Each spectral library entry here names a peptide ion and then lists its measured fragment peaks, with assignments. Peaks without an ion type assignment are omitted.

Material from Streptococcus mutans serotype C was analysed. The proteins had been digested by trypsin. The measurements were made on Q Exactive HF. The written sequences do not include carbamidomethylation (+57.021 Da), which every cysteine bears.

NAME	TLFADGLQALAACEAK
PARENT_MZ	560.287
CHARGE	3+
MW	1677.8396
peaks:
120.081 = 48.4 = Imm-F
129.103 = 24.0 = y1-H2O
130.086 = 5.1 = y1-NH3
147.113 = 8.6 = y1
157.133 = 13.7 = AL-CO internal
185.128 = 5.9 = AL internal
187.144 = 100.0 = a2
201.124 = 18.4 = y2-NH3
215.140 = 32.8 = b2
218.151 = 17.6 = y2
244.092 = 9.7 = ADG internal
256.167 = 5.2 = ALA internal
286.139 = 5.4 = DGL internal
290.081 = 6.8 = CE internal
329.183 = 15.0 = y3-H2O
334.140 = 6.2 = FAD internal
361.119 = 19.7 = ACE internal
362.206 = 5.7 = b3
432.153 = 8.5 = AACE internal
472.236 = 6.9 = y9-H2O^2
507.224 = 23.6 = y4
530.268 = 5.9 = b5-H2O
578.258 = 50.1 = y5
587.284 = 17.6 = b6-H2O
605.294 = 15.8 = b6
649.298 = 86.9 = y6
700.373 = 6.7 = b7-H2O
718.378 = 6.8 = b7
762.380 = 37.3 = y7
833.419 = 46.9 = y8
944.448 = 8.3 = y9-NH3
961.473 = 7.1 = y9
Probability: 99%